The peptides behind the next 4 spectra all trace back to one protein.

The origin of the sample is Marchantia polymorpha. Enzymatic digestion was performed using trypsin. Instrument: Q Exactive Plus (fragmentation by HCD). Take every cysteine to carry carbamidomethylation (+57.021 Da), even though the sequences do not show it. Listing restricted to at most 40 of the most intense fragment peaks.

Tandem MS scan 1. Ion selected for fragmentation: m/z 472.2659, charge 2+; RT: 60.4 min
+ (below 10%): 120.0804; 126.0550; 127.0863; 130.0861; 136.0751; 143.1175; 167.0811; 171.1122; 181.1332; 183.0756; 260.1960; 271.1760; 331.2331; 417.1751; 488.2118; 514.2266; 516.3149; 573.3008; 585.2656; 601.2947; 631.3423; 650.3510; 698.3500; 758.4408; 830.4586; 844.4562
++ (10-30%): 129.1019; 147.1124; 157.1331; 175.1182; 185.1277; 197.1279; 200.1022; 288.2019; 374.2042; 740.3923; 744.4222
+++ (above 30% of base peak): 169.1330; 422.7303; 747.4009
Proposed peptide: VPPGFDALK
Certainty: very high, 99%
Lower-ranked matches: none found
Peak assignments:
Imm-F: 120.0804
y1-H2O: 129.1019
y1-NH3: 130.0861
y1: 147.1124
AL-CO internal: 157.1331
a2: 169.1330
AL internal: 185.1277
b2: 197.1279
y2: 260.1960
y3: 331.2331
y7++: 374.2042
PGFD internal: 417.1751
y8++: 422.7303
PGFDA internal: 488.2118
PPGFD internal: 514.2266
PPGFDA internal: 585.2656
PGFDAL internal: 601.2947
y6: 650.3510
y7: 747.4009
y8: 844.4562

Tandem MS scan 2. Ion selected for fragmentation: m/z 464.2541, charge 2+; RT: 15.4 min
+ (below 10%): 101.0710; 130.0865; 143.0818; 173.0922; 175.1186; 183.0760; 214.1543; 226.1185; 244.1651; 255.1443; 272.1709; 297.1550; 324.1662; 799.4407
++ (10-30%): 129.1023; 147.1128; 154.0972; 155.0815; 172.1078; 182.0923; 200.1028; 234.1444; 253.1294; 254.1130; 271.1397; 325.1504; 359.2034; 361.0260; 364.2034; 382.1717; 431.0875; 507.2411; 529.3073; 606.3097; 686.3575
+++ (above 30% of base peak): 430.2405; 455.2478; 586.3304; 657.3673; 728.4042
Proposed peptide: QAAAGVASPR
Certainty: very high, 99%
Lower-ranked matches: none found
Peak assignments:
a1: 101.0710
AA internal: 143.0818
a2: 172.1078
y1: 175.1186
b2-H2O: 182.0923
b2-NH3: 183.0760
b2: 200.1028
b3-H2O: 253.1294
b3-NH3: 254.1130
y2-NH3: 255.1443
b3: 271.1397
y2: 272.1709
b4-H2O: 324.1662
b4-NH3: 325.1504
y3: 359.2034
b5-NH3: 382.1717
y4: 430.2405
p-H2O++: 455.2478
y5: 529.3073
y6: 586.3304
y7: 657.3673
y8: 728.4042
y9: 799.4407

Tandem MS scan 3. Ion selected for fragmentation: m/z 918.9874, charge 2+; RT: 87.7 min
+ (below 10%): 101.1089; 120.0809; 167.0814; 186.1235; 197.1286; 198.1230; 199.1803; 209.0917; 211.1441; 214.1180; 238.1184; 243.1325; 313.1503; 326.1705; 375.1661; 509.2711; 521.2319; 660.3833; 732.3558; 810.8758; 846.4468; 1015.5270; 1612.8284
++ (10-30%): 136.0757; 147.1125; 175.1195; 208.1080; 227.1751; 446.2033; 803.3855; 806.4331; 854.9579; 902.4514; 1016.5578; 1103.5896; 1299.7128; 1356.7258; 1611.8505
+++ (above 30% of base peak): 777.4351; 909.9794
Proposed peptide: QPPSAGPVSGLADQLLMR
Certainty: very high, 99%
Lower-ranked matches: none found
Peak assignments:
y1: 175.1195
PV internal: 197.1286
a2: 198.1230
LL-CO internal: 199.1803
b2-H2O: 208.1080
b2-NH3: 209.0917
LL internal: 227.1751
PSAG internal: 313.1503
PSAGPV internal: 509.2711
b6-NH3: 521.2319
y5: 660.3833
y16++: 806.4331
y7: 846.4468
y17++: 854.9579
p-H2O++: 909.9794
y9: 1016.5578
y10: 1103.5896
y12: 1299.7128
y13: 1356.7258
y16: 1611.8505

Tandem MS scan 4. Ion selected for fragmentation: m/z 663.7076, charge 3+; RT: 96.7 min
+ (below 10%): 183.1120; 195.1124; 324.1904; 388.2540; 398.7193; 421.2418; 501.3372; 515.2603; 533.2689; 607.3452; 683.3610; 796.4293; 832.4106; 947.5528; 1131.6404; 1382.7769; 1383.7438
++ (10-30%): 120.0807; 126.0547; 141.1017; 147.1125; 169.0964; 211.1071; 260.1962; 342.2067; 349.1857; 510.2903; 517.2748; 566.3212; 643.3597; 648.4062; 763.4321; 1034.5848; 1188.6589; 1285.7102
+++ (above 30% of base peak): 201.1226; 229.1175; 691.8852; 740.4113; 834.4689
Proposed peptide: EVLPAPPPGPSLADFLQLK
Certainty: very high, 99%
Lower-ranked matches: none found
Peak assignments:
Imm-F: 120.0807
PA-CO internal: 141.1017
y1: 147.1125
PA internal: 169.0964
PP internal: 195.1124
a2: 201.1226
b2-H2O: 211.1071
b2: 229.1175
y2: 260.1962
b3-H2O: 324.1904
PPPG internal: 349.1857
y3: 388.2540
b4-H2O: 421.2418
y4: 501.3372
b5: 510.2903
PAPPPG internal: 517.2748
PPPGPS internal: 533.2689
y10++: 566.3212
b6: 607.3452
y12++: 643.3597
y5: 648.4062
y13++: 691.8852
y14++: 740.4113
y6: 763.4321
y7: 834.4689
y8: 947.5528
y9: 1034.5848
y10: 1131.6404
y11: 1188.6589
y12: 1285.7102

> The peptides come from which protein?
GYF domain-containing protein (AXG93_1962s1710, A0A176WEG7).